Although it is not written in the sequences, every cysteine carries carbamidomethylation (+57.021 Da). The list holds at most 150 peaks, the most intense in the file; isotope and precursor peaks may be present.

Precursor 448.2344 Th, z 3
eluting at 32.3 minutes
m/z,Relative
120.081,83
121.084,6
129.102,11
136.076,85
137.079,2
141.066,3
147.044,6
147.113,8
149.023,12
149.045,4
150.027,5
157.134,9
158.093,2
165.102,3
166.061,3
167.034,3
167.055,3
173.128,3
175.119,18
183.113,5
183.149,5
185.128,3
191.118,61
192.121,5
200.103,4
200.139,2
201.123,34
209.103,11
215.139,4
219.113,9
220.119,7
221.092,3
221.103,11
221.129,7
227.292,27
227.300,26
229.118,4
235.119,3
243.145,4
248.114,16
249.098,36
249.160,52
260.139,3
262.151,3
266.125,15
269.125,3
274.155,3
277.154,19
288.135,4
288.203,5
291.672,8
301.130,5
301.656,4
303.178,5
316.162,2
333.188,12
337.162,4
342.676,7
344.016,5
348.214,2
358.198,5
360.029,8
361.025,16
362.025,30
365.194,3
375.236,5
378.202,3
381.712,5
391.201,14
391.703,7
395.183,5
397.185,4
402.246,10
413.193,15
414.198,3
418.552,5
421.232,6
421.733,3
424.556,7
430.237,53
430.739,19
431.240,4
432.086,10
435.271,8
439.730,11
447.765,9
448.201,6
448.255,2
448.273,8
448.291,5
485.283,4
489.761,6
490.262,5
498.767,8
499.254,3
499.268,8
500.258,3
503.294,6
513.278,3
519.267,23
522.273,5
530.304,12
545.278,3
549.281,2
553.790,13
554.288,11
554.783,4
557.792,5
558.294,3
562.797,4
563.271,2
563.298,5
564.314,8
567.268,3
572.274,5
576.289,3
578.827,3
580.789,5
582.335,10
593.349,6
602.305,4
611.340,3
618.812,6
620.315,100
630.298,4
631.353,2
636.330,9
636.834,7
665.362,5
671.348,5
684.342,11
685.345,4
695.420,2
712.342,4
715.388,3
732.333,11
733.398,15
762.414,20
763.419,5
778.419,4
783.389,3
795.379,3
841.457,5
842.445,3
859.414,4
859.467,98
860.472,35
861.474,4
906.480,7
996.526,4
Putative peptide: DLAHQFTQVQR (near certain, 99%)
Chemical formula: C58H91N19O18; Theoretical neutral mass: 1341.6789 Da; Mass error: +1.8 ppm; Explained intensity: 15%; Cleavages seen: 9 of 10; Protein's organism: Homo sapiens; Neutral mass: 1341.681 Da; Order not shown by the fragments: D1-L2
What each peak is:
ion	m/z
Imm-F	120.08
a2	201.12
y1	175.12
y4	530.30
a6	684.34
y3	402.25
b4^2	219.11
y7	906.48
Imm-F M+1	121.08
y8^2	522.27
y2	303.18
y9^2	557.79
a6 M+1	685.35
b2	229.12
y6	778.42
b6	712.34
b7-H2O	795.38
y9^2 M+1	558.29
y4-NH3	513.28
y1-NH3	158.09
y9-NH3^2	549.28
y5	631.35

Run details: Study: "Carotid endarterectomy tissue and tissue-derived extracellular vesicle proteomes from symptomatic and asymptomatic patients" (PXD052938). Material from Homo sapiens was analysed. Protein cleavage by trypsin. MS2 spectra: HCD, acquired on Orbitrap Exploris 480.